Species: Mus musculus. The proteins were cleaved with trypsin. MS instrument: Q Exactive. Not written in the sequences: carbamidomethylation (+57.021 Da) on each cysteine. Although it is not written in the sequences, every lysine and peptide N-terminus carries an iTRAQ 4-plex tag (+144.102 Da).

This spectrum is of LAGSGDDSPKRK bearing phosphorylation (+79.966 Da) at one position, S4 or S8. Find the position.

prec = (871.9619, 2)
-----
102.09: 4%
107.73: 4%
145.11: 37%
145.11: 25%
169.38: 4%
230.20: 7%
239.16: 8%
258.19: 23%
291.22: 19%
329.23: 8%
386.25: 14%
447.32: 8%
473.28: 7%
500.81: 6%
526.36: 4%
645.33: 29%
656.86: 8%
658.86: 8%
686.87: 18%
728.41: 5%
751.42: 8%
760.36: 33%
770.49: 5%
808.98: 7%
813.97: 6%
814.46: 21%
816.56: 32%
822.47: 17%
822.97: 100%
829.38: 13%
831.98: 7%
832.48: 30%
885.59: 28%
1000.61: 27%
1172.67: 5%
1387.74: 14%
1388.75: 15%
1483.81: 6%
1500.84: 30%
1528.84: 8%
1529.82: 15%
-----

The site is S8, that is, LAGSGDDS[Phospho]PKRK. ion(s): b4 at 473.28, b6 at 645.33 and b7 at 760.36 | fits: S8 | does not fit: S4.

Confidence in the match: very strong
Fragment ions:
822.97 parent-H3PO4++
145.11 tag ion
760.36 b7
816.56 y4
645.33 b6
885.59 y5-H3PO4
1000.61 y6-H3PO4
258.19 b1
291.22 y1
1388.75 y11-H3PO4 isotope
386.25 b3
1387.74 y11-H3PO4
829.38 b8-H3PO4
658.86 y10-H3PO4++
447.32 y2
329.23 b2
473.28 b4
230.20 a1
500.81 y6-H3PO4++
1172.67 y8-H3PO4
526.36 internal-PKR